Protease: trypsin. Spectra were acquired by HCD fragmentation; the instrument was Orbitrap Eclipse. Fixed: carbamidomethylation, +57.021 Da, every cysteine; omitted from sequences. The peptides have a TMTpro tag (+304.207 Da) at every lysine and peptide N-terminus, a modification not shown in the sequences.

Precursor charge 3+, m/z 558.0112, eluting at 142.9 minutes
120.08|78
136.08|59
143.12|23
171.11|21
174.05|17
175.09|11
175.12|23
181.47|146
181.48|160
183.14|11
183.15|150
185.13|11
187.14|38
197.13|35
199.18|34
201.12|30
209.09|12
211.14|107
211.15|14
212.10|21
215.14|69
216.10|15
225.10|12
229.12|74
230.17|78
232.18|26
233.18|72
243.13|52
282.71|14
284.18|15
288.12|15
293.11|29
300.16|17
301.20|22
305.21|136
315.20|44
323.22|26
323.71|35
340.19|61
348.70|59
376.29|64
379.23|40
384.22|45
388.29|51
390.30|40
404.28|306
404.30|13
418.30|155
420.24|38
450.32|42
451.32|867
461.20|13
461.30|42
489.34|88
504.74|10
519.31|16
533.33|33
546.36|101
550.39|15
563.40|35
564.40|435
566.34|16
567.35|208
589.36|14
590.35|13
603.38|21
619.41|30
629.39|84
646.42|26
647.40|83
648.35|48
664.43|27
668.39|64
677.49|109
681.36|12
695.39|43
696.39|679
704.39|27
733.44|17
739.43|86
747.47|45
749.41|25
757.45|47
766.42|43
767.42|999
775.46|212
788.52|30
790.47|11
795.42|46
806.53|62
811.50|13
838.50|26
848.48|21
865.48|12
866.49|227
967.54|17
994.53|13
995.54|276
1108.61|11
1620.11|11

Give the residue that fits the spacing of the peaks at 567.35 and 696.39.
A residue mass of 129.04, that of glutamate (E), matches the observed gap of 129.04.

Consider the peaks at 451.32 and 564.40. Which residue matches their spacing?
The gap comes to 113.08. The residue that fits is leucine or isoleucine (L/I), residue mass 113.08.

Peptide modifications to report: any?
The answer is no.

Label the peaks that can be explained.
136.08  imm. Y
143.12  int. AV-CO
171.11  int. AV
201.12  int. VE-CO
215.14  int. EL-CO
229.12  int. VE
243.13  int. EL
282.71  y(2)^2
293.11  int. YE
300.16  int. EAV
305.21  intact tag
376.29  a(1)
404.28  b(1)
451.32  y(1)
564.40  y(2)
567.35  b(2)
668.39  a(3)
677.49  y(3)
696.39  b(3)
739.43  a(4)
749.41  b(4)-H2O
767.42  b(4)
788.52  y(4)-H2O
806.53  y(4)
838.50  a(5)
848.48  b(5)-H2O
866.49  b(5)
967.54  a(6)
995.54  b(6)
1108.61  b(7)

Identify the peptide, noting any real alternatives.
VYEAVELLK (prob. 0.99)

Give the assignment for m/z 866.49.
The signal at m/z 866.49 corresponds to b(5), namely the first 5 residues (VYEAV), charge 1+.

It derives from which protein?
Gem-associated protein 5 (GEMIN5, Q8TEQ6, Homo sapiens), residues 991 to 999; the same sequence is also encoded elsewhere (other genes: 1).

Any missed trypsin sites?
None present.